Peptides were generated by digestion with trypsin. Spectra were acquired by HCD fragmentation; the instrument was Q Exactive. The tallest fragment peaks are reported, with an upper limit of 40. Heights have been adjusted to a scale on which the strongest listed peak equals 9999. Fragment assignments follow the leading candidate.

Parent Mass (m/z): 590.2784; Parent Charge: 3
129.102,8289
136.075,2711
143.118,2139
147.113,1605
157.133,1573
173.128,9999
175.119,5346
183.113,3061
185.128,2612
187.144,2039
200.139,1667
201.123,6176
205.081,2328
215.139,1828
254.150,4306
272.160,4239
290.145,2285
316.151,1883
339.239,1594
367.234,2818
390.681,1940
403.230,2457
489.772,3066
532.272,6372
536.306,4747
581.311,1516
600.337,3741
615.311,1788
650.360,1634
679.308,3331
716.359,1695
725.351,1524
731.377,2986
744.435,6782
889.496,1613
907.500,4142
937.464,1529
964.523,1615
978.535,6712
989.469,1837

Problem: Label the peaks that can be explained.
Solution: y1 +R 175.12, y2 +D 290.15, y3 +I 403.23, y4 +E 532.27, y5 +M[Oxidation] 679.31, y6++ +T 390.68, b5++ 272.16, b6 +G 600.34, b7 +M 731.38, b10 +SGN 989.47, y5-CH4SO 615.31, y6-CH4SO 716.36

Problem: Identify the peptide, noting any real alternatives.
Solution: {"KLDVSGMSGNTM[Oxidation]EIDR": "confident, 99%"}

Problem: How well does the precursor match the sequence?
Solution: Error +0.1 ppm vs. calculated m/z 590.2783.

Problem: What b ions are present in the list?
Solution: b5, b6, b7 and b10.

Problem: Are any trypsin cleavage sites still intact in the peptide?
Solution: 1, after K1.

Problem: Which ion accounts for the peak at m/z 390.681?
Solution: Peak at m/z 390.681, assigned y6++: the last 6 residues (TMEIDR), charge 2+.